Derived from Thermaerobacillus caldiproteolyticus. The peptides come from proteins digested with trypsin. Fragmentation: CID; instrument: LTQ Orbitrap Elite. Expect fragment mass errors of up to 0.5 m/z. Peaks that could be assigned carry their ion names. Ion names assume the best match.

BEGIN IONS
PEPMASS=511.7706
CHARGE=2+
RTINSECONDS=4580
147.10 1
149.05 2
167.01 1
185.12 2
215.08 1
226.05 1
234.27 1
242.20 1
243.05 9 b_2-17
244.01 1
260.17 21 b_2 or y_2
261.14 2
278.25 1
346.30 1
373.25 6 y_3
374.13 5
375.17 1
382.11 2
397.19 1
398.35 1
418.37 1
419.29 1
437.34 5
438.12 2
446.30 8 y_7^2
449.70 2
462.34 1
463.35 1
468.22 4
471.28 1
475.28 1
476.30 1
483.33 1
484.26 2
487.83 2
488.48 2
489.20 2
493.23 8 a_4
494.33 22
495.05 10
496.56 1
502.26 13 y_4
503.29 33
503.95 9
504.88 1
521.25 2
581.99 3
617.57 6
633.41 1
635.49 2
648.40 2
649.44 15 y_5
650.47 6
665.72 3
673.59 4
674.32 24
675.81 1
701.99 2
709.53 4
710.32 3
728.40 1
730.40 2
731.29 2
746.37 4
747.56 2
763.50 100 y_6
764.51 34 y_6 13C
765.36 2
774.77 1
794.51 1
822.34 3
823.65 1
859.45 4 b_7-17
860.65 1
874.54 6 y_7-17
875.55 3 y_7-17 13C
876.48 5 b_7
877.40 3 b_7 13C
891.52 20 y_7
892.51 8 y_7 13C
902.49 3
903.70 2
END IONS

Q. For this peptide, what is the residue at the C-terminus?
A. Lysine, written K.

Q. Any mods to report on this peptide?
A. None.

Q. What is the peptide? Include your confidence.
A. MQNFELLK
Estimated confidence: very high

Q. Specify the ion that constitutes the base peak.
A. Ion: y_6. m/z: 763.50. Corresponds to the last 6 residues (NFELLK), charge 1+.